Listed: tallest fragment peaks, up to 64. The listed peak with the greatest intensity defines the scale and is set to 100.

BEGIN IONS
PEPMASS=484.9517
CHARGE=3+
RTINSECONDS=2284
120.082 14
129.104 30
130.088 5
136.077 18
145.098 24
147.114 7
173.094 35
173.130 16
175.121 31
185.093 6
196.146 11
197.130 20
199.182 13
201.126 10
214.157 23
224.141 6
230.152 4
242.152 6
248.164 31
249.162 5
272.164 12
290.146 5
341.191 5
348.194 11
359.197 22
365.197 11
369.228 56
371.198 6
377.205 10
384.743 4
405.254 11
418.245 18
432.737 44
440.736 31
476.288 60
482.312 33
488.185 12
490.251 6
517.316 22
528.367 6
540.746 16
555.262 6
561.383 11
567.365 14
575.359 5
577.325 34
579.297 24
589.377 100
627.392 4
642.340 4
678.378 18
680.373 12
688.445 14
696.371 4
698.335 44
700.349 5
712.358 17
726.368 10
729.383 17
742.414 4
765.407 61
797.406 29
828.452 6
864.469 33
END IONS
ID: KYIAIVSTTVETK
Posterior probability: 99%
Not ruled out: none in contention
Modifications: none; Formula: C66H113N15O21; Theoretical neutral mass: 1451.8235 Da; Error: +6.7 ppm; From protein: Rab GDP dissociation inhibitor beta (GDI2, P50395); Residues: 348-360; Precursor neutral mass: 1451.833 Da
Peak assignments: 129.104: y1-H2O+ | 130.088: y1-NH3+ | 136.077: Y immonium | 147.114: y1+ | 230.152: y2-H2O+ | 248.164: y2+ | 348.194: YIA internal | 359.197: y3-H2O+ | 377.205: y3+ | 405.254: b3+ | 432.737: y8++ | 476.288: b4+ | 561.383: a5+ | 577.325: y5+ | 589.377: b5+ | 678.378: y6+ | 688.445: b6+ | 765.407: y7+ | 864.469: y8+

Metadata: The biological source of the sample is Homo sapiens. Which fragmentation method? HCD.